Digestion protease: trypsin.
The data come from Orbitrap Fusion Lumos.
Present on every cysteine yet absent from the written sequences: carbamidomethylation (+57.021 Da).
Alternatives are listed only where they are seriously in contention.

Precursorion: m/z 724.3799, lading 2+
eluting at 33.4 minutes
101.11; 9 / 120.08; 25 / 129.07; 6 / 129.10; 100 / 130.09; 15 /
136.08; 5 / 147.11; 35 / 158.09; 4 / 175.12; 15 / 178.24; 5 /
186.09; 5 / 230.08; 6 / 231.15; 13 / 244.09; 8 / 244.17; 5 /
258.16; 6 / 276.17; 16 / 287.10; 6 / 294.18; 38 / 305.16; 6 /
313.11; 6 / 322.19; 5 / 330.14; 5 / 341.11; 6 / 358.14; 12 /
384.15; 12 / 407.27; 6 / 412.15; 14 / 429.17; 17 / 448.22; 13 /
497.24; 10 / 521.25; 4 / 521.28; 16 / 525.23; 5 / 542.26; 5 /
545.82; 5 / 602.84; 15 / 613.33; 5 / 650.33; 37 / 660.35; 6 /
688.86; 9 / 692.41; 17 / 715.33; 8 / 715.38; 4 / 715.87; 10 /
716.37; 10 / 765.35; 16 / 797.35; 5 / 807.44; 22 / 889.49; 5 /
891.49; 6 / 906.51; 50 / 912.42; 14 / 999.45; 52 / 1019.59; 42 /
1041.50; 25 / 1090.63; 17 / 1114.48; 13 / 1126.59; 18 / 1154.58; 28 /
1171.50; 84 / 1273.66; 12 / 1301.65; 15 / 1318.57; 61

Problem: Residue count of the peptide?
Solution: Residues: 13.

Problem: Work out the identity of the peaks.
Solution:
147.11  y1 +K
294.18  y2 +F
407.27  y3 +I
692.41  y5 +RE
807.44  y6 +D
906.51  y7 +V
1019.59  y8 +L
1090.63  y9 +A
545.82  y9^2+
602.84  y10^2+ +N
660.35  y11^2+ +D
688.86  y12^2+ +G
129.07  b2 +AG
244.09  b3 +D
358.14  b4 +N
429.17  b5 +A
542.26  b6 +L
1041.50  b10
521.25  b10^2+
1154.58  b11 +I
1301.65  b12 +F
129.10  y1-H2O
130.09  y1-NH3
889.49  y7-NH3
341.11  b4-NH3
412.15  b5-NH3
525.23  b6-NH3
448.22  b9-NH3^2+
330.14  a4
1126.59  a11
1273.66  a12
715.38  parent-H2O^2+
715.87  parent-NH3^2+
158.09  int NA-CO
186.09  int NA
230.08  int DN
287.10  int GDN
101.11  imm. K
120.08  imm. F
716.37  parent-NH3^2+ M+1

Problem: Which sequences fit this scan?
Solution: AGDNALVDREIFK
Confidence: 0.99
Probably mixed in: KFGDSFDEAQFR (2+), giving y1 175.12, b2 276.17, y2 322.19, y4 521.28, y5 650.33, y6 765.35, b7 797.35, y7 912.42, y8 999.45, y9 1114.48, y10 1171.50, y11 1318.57